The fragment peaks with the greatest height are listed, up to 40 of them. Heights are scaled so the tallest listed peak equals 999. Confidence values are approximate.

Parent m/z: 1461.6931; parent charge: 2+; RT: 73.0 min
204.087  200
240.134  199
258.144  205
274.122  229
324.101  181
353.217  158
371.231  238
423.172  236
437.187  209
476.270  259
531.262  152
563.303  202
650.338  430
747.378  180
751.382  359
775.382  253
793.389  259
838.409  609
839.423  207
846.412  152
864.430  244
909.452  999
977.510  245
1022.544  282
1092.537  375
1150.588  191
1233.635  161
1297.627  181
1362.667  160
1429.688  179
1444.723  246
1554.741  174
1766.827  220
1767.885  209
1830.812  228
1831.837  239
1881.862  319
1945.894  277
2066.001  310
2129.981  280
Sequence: EKLC[Carbamidomethyl]YVALDFEQEM[Oxidation]QIASTSSSLEK - near certain
Modified residues: carbamidomethylation on C4 and oxidation on M14 | Formula: C125H200N30O46S2 | Precursor mass error: +1.4 ppm | Backbone bonds with an ion: 17 of 24 | Measured neutral mass: 2921.372 Da | Order taken from the database: E1-K2, Y5-V6, F10-E11, Q12-E13, S22-K25
Matched peaks: {"b2-H2O": 240.134, "b2": 258.144, "int. LC[Carbamidomethyl]": 274.122, "int. C[Carbamidomethyl]Y": 324.101, "b3-H2O": 353.217, "b3": 371.231, "int. C[Carbamidomethyl]YV": 423.172, "int. LC[Carbamidomethyl]Y": 437.187, "y4": 476.270, "b4": 531.262, "y5": 563.303, "y6": 650.338, "y7": 751.382, "b6-H2O": 775.382, "b6": 793.389, "y8": 838.409, "b7-H2O": 846.412, "b7": 864.430, "y9": 909.452, "b8": 977.510, "y10": 1022.544, "b9": 1092.537, "y11": 1150.588, "y12-CH4SO": 1233.635, "y12": 1297.627, "y13-CH4SO": 1362.667, "precursor-CH4SO^2": 1429.688, "y14": 1554.741, "y16": 1830.812, "y17-CH4SO": 1881.862, "y17": 1945.894, "y19-CH4SO": 2066.001, "y19": 2129.981}

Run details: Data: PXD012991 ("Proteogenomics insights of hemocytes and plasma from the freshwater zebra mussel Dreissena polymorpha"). Biological source: Dreissena polymorpha. Protein digestion was performed with trypsin. Tandem mass spectra were obtained on Q Exactive.